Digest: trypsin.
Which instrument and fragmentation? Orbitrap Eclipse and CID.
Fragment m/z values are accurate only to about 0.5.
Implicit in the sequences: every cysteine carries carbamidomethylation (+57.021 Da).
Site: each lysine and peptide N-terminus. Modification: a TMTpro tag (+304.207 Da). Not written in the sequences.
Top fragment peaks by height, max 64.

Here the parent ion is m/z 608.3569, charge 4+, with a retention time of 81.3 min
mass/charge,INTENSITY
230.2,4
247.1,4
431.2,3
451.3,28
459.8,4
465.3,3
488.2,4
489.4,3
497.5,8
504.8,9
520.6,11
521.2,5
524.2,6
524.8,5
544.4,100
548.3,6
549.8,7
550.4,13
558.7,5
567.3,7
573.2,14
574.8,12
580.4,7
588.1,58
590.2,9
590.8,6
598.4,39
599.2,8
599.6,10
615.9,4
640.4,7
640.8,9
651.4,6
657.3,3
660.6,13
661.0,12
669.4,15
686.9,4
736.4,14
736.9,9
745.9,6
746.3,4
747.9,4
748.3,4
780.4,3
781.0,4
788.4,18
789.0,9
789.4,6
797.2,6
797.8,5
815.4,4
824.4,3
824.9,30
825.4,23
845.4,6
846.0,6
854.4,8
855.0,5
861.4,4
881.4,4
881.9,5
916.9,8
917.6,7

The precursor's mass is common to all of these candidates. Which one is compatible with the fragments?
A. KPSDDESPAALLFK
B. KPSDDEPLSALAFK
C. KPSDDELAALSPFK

B

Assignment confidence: firm, 99%
Explained peaks: 451.3 -> y1 +K; 598.4 -> y2 +F; 669.4 -> y3 +A; 640.4 -> y9^2; 824.9 -> b10^2; 651.4 -> y3-18; 736.9 -> b8-18^2; 599.2 -> y2 iso1